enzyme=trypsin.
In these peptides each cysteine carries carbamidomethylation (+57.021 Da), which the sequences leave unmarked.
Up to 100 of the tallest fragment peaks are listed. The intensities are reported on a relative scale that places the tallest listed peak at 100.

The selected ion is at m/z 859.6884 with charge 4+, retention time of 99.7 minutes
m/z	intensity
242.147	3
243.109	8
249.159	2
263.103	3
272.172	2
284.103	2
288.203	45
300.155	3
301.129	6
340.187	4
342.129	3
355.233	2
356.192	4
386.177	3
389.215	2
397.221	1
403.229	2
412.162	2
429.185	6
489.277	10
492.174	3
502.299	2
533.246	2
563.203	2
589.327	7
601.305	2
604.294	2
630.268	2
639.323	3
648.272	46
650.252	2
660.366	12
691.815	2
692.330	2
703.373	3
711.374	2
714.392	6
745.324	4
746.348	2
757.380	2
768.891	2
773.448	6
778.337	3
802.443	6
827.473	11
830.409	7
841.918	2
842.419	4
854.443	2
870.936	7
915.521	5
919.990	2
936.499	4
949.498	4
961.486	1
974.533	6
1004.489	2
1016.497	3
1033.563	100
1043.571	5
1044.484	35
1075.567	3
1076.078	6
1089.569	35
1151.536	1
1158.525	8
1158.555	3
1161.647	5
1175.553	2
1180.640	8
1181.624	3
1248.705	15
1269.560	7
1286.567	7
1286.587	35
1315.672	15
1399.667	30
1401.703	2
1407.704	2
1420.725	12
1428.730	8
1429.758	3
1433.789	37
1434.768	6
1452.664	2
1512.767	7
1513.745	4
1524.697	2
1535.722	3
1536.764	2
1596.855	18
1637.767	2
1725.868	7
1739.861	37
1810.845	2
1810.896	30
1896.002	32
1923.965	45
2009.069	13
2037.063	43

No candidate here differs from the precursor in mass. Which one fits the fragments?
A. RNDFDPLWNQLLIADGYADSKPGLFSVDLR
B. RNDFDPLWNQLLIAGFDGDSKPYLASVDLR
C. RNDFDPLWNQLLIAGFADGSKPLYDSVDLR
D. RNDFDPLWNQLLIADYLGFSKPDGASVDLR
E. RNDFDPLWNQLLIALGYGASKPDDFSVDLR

The peptide is RNDFDPLWNQLLIAGFDGDSKPYLASVDLR (B). Matched b and y fragment ions: 20 for A, 27 for B, 20 for C, 20 for D and 19 for E.

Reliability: 99%
Assignments: 242.147 internal-QL, 243.109 internal-NQ, 263.103 internal-DF, 288.203 y2, 301.129 internal-WN, 355.233 internal-QLL, 356.192 internal-NQL, 386.177 b3, 389.215 internal-KPY, 397.221 internal-PLW, 403.229 y3, 429.185 internal-WNQ, 492.174 internal-NDFD, 502.299 y4, 533.246 b4, 589.327 y5, 604.294 y17+++, 630.268 b5-H2O, 639.323 internal-PLWNQ, 648.272 b5, 660.366 y6, 691.815 b11-NH3++, 745.324 b6, 773.448 y7, 841.918 y15++, 936.499 y8, 1016.497 a8, 1033.563 y9, 1044.484 b8, 1075.567 y20++, 1158.525 b9, 1161.647 y10, 1248.705 y11, 1269.560 b10-NH3, 1286.587 b10, 1399.667 b11, 1420.725 y13, 1512.767 b12, 1739.861 y16, 1810.896 y17, 1923.965 y18, 2037.063 y19
Another precursor seems to contribute: FRAPEILFDPEIIGLEYPGVHQIVVDSINR, charge 4, m/z 859.97; its peaks: 489.277 y4, 601.305 b5, 703.373 y6, 714.392 b6, 802.443 y7, 827.473 b7, 915.521 y8, 1089.569 b9, 1180.640 y10, 1433.789 y13, 2009.069 y18